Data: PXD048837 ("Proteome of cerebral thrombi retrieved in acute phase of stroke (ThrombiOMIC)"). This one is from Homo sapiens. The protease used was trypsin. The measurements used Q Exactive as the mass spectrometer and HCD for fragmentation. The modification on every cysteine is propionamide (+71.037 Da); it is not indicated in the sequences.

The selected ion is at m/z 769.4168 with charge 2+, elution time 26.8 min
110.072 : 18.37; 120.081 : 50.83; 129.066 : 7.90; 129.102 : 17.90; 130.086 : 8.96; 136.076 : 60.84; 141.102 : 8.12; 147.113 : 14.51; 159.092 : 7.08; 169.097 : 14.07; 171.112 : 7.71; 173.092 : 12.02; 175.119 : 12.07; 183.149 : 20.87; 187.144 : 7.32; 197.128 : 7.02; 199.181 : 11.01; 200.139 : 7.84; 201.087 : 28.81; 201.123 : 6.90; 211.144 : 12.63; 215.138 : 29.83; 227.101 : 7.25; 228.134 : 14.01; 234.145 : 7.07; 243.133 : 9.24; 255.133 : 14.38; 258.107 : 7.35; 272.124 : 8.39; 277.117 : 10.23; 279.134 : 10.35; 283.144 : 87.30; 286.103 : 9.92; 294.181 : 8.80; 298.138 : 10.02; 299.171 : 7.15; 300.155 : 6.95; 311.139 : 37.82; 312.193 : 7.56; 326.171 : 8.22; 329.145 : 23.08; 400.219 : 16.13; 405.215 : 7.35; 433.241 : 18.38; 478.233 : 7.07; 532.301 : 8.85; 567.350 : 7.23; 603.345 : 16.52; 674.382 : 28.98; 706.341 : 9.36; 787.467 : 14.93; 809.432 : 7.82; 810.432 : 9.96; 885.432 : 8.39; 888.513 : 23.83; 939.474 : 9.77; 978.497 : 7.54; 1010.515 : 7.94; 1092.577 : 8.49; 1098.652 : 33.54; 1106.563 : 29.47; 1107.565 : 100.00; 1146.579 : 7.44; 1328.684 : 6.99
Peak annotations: 147.113 -> y1; 234.145 -> y2; 433.241 -> y5; 603.345 -> y7; 674.382 -> y8; 787.467 -> y9; 888.513 -> y10; 1098.652 -> y12; 311.139 -> b2; 129.102 -> y1-H2O; 130.086 -> y1-NH3; 283.144 -> a2; 228.134 -> int(AVG); 294.181 -> int(PLT-H2O); 299.171 -> int(AAVG); 312.193 -> int(PLT); 567.350 -> int(PLTLAA); 120.081 -> immonium F; 136.076 -> immonium Y
Best candidate: YFEPLTLAAVGAASK
Match probability: 99%
Mods: none | Chemical formula: C72H112N16O21 | Calculated monoisotopic mass: 1536.8188 Da | Explained intensity: 44% | Bond coverage: 9 of 14 | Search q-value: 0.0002 | Protein match: Talin-1 (TLN1, Q9Y490) | Location: 1737-1751 | Precursor neutral mass: 1536.819 Da | Order taken from the database: Y1-F2, P4-L5, A9-V10, G11-A13